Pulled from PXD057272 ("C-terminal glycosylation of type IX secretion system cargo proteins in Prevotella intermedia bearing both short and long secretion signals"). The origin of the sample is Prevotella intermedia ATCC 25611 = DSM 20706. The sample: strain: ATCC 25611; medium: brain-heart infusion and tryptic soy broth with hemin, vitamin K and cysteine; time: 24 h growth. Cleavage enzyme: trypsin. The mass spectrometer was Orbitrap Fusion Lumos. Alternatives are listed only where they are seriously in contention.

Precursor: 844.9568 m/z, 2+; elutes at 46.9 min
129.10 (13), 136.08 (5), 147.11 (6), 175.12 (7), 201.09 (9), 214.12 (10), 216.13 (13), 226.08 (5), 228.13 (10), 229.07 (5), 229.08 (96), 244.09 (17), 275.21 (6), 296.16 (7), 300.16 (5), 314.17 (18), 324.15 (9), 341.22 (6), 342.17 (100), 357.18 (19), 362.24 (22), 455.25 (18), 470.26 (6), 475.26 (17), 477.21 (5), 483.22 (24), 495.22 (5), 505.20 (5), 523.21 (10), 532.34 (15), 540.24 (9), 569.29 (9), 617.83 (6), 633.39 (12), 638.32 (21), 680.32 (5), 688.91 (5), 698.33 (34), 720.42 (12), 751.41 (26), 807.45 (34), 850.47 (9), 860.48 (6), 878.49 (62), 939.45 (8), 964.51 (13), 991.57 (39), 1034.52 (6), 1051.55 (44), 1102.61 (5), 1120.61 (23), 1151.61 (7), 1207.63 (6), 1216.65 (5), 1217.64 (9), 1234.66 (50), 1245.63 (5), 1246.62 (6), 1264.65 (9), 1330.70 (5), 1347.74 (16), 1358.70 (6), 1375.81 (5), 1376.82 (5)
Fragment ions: 147.11 = y1 +K, 275.21 = y2 +K, 362.24 = y3 +S, 532.34 = y5 +GI, 633.39 = y6 +T, 720.42 = y7 +S, 807.45 = y8 +S, 878.49 = y9 +A, 991.57 = y10 +I, 1120.61 = y11 +E, 1234.66 = y12 +N, 617.83 = y12^2, 1347.74 = y13 +I, 229.08 = b2 +(ac)-AD, 342.17 = b3 +I, 455.25 = b4 +I, 569.29 = b5 +N, 698.33 = b6 +E, 129.10 = y1-H2O, 860.48 = y9-H2O, 1102.61 = y11-H2O, 1216.65 = y12-H2O, 1217.64 = y12-NH3, 324.15 = b3-H2O, 680.32 = b6-H2O, 201.09 = a2, 314.17 = a3, 216.13 = internal SK, 226.08 = internal NE-H2O, 228.13 = internal IN, 244.09 = internal NE, 341.22 = internal IIN, 357.18 = internal INE, 470.26 = internal IINE
Possible sequences:
#1 (ac)-ADIINEIASSTGISKK: 90%
PTMs: acetylation on the N-terminus | Elemental formula: C72H125N19O27 | Error: -0.1 ppm | Backbone bonds with an ion: 13 of 15 | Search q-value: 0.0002 | Neutral mass: 1687.899 Da | Order taken from the database: A1-D2, G12-I13